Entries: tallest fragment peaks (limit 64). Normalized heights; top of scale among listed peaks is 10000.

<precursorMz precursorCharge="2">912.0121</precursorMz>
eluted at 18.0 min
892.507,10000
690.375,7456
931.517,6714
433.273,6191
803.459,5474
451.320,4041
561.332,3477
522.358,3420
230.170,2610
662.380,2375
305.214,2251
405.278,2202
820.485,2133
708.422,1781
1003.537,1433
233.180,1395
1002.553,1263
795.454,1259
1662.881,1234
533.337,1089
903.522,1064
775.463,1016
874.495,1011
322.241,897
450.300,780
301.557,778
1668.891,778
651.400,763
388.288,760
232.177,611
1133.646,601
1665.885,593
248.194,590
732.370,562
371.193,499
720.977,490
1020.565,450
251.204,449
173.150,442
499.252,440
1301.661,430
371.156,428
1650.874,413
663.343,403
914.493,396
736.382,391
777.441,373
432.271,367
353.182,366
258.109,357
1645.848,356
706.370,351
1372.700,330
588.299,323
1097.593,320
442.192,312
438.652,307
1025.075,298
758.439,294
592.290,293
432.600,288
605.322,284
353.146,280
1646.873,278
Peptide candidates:
- [TMTpro]-QQELQPSGEAK[TMTpro] (high)
PTMs: a TMTpro tag on the N-terminus and a TMTpro tag on K11; Formula: C66[13C]14H133N17[15N]4O26; Explained intensity: 78%; Bonds covered: 10 of 10; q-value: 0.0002; From protein: Dystonin (Dst, A0A8I5ZQD4); Organism: Rattus norvegicus
Marked peaks:
892.507,10000 "y6"
690.375,7456 "b3"
931.517,6714 "b5"
433.273,6191 "b1"
803.459,5474 "b4"
451.320,4041 "y1"
561.332,3477 "b2"
522.358,3420 "y2"
230.170,2610 "?"
662.380,2375 "a3"
305.214,2251 "whole tag"
405.278,2202 "a1"
820.485,2133 "?"
708.422,1781 "y4"
1003.537,1433 "y7-NH3"
233.180,1395 "?"
1002.553,1263 "y7-H2O"
795.454,1259 "y5"
1662.881,1234 "?"
533.337,1089 "a2"
903.522,1064 "a5"
775.463,1016 "a4"
874.495,1011 "y6-H2O"
322.241,897 "?"
450.300,780 "?"
301.557,778 "?"
1668.891,778 "?"
651.400,763 "y3"
388.288,760 "?"
232.177,611 "?"
1133.646,601 "y8"
1665.885,593 "?"
248.194,590 "?"
732.370,562 "?"
371.193,499 "int(QEL)"
720.977,490 "?"
1020.565,450 "y7"
251.204,449 "?"
173.150,442 "?"
499.252,440 "int(QELQ)"
1301.661,430 "b9"
371.156,428 "int(PSGE)"
1650.874,413 "?"
663.343,403 "?"
914.493,396 "b5-NH3"
736.382,391 "?"
777.441,373 "y5-H2O"
432.271,367 "?"
353.182,366 "int(QEL-H2O)"
258.109,357 "int(QE)"
1645.848,356 "?"
706.370,351 "?"
1372.700,330 "b10"
588.299,323 "?"
1097.593,320 "b7-H2O"
442.192,312 "int(PSGEA)"
438.652,307 "?"
1025.075,298 "?"
758.439,294 "?"
592.290,293 "?"
432.600,288 "?"
605.322,284 "?"
353.146,280 "?"
1646.873,278 "?"

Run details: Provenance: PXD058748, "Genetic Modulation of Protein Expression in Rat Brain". The sample was taken from Rattus norvegicus. Recorded for this sample: material: whole brain. Digestion protease: trypsin. Fragmentation by HCD; spectra measured on Orbitrap Fusion.